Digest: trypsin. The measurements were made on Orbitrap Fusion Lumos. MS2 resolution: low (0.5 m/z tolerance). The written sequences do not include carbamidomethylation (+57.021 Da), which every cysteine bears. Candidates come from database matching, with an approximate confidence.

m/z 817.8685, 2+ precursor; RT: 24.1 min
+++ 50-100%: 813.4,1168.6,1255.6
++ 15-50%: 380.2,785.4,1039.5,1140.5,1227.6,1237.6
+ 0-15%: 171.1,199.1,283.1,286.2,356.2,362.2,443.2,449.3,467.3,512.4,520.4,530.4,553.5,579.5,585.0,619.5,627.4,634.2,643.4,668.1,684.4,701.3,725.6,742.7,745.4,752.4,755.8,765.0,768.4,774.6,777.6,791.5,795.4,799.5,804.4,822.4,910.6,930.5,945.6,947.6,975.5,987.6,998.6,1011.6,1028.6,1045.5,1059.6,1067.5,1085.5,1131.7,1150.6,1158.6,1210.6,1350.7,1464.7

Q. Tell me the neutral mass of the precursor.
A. Subtract 1.00728 from the m/z and multiply the result by 2: 1633.722 Da.

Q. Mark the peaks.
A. 171.1 (b2) | 283.1 (y2) | 356.2 (b4) | 362.2 (y3-H2O) | 380.2 (y3) | 449.3 (y4-H2O) | 467.3 (y4) | 512.4 (b5) | 627.4 (b6) | 684.4 (b7) | 768.4 (y14^2) | 785.4 (a8) | 795.4 (b8-H2O) | 804.4 (y7-H2O) | 813.4 (b8) | 822.4 (y7) | 910.6 (b9) | 1011.6 (a10) | 1039.5 (b10) | 1140.5 (a11) | 1150.6 (b11-H2O) | 1168.6 (b11) | 1227.6 (a12) | 1237.6 (b12-H2O) | 1255.6 (b12) | 1350.7 (y12) | 1464.7 (y13)

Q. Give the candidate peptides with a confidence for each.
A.
1. VANARDGEPEESPTY (99%)